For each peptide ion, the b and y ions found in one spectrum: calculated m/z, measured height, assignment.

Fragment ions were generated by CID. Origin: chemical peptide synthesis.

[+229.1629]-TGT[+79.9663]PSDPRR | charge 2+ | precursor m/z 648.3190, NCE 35
272.1535 (60) "y4(2+)"
428.2728 (969) "y3"
483.2126 (10) "y8(2+)"
543.2997 (40) "y4"
561.2631 (130) "b8(2+)"
569.2534 (290) "b3"
630.3318 (999) "y5"
666.3062 (30) "b4"
727.3846 (240) "y6"
753.3381 (20) "b5"
868.3651 (859) "b6"
965.4178 (10) "y8"
1121.5189 (80) "b8"

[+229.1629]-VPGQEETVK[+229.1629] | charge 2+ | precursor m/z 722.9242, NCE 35
329.2386 (290) "b1"
376.2757 (100) "y1"
475.3441 (40) "y2"
558.8085 (190) "y8(2+)"
576.3918 (80) "y3"
611.3714 (20) "b4"
705.4344 (70) "y4"
740.4140 (20) "b5"
834.4770 (40) "y5"
869.4566 (30) "b6"
962.5356 (10) "y6"
970.5043 (20) "b7"
1019.5571 (30) "y7"
1069.5728 (40) "b8"
1116.6099 (999) "y8"

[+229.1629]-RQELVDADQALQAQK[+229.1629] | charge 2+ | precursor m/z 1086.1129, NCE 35
376.2757 (80) "y1"
386.2713 (30) "b1"
504.3343 (70) "y2"
514.3299 (20) "b2"
575.3714 (100) "y3"
643.3725 (80) "b3"
678.3595 (10) "b10(2+)"
703.4300 (70) "y4"
756.4565 (30) "b4"
798.9308 (20) "b12(2+)"
816.5141 (70) "y5"
855.5250 (90) "b5"
887.5512 (60) "y6"
898.4786 (50) "b14(2+)"
970.5519 (999) "b6"
1015.6097 (609) "y7"
1041.5890 (30) "b7"
1130.6367 (50) "y8"
1156.6160 (719) "b8"
1201.6738 (849) "y9"
1284.6746 (40) "b9"
1316.7008 (80) "y10"
1355.7117 (40) "b10"
1415.7692 (30) "y11"
1468.7958 (80) "b11"
1528.8533 (70) "y12"
1596.8542 (70) "b12"
1657.8959 (10) "y13"
1667.8914 (50) "b13"
1785.9545 (20) "y14"
1795.9500 (60) "b14"

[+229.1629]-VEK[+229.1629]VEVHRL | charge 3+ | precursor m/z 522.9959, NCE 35
288.2030 (65) "y2"
329.2386 (130) "b1"
376.7243 (43) "y6(2+)"
408.2732 (565) "b3(2+)"
425.2619 (87) "y3"
458.2812 (999) "b2"
555.3533 (500) "y7(2+)"
571.8629 (977) "b6(2+)"
619.8746 (521) "y8(2+)"
640.3923 (739) "b7(2+)"
653.3729 (87) "y5"
752.4413 (109) "y6"
815.5391 (43) "b3"

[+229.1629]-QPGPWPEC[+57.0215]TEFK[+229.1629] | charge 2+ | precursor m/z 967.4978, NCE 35
358.2288 (320) "b1"
376.2757 (90) "y1"
455.2816 (20) "b2"
512.3030 (50) "b3"
523.3442 (90) "y2"
570.2839 (80) "y7(2+)"
652.3867 (40) "y3"
663.3235 (30) "y8(2+)"
711.8499 (90) "y9(2+)"
740.3606 (50) "y10(2+)"
753.4344 (40) "y4"
788.8870 (999) "y11(2+)"
795.4351 (200) "b5"
892.4879 (20) "b6"
913.4651 (150) "y5"
1021.5305 (70) "b7"
1042.5077 (50) "y6"
1139.5604 (559) "y7"
1282.6088 (10) "b9"
1325.6398 (30) "y8"
1411.6514 (80) "b10"
1422.6925 (100) "y9"
1479.7140 (50) "y10"
1558.7197 (60) "b11"
1576.7667 (889) "y11"

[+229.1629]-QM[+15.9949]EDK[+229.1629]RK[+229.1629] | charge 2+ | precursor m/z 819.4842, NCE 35
358.2288 (30) "b1"
376.2757 (999) "y1"
502.8345 (80) "y4(2+)"
505.2642 (120) "b2"
532.3768 (280) "y2"
553.7994 (60) "b5(2+)"
567.3558 (80) "y5(2+)"
631.8500 (519) "b6(2+)"
634.3068 (250) "b3"
640.8735 (60) "y6(2+)"
749.3337 (50) "b4"
889.6348 (70) "y3"
1004.6617 (240) "y4"
1133.7042 (20) "y5"
1262.6927 (380) "b6"
1280.7396 (130) "y6"

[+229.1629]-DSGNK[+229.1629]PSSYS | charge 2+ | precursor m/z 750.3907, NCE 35
345.1971 (330) "b1"
356.1452 (10) "y3"
432.2292 (80) "b2"
480.7794 (569) "b5(2+)"
489.2506 (80) "b3"
506.2691 (40) "y7(2+)"
529.3057 (70) "b6(2+)"
540.2300 (160) "y5"
572.8218 (250) "b7(2+)"
603.2936 (170) "b4"
616.3378 (689) "b8(2+)"
697.8694 (999) "b9(2+)"
897.4879 (100) "y6"
960.5515 (270) "b5"
1011.5308 (80) "y7"
1068.5522 (80) "y8"
1155.5844 (320) "y9"

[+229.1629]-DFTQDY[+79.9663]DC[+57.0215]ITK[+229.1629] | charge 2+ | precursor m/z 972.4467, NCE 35
345.1971 (290) "b1"
376.2757 (220) "y1"
477.3234 (250) "y2"
492.2656 (190) "b2"
590.4075 (60) "y3"
593.3132 (150) "b3"
721.3718 (160) "b4"
750.4381 (999) "y4"
800.3518 (30) "y10(2+)"
836.3987 (879) "b5"
865.4651 (100) "y5"
1079.4285 (80) "b6"
1108.4948 (599) "y6"
1194.4553 (649) "b7"
1223.5217 (230) "y7"
1354.4860 (90) "b8"
1452.6279 (180) "y9"
1467.5701 (130) "b9"
1568.6178 (30) "b10"
1599.6963 (190) "y10"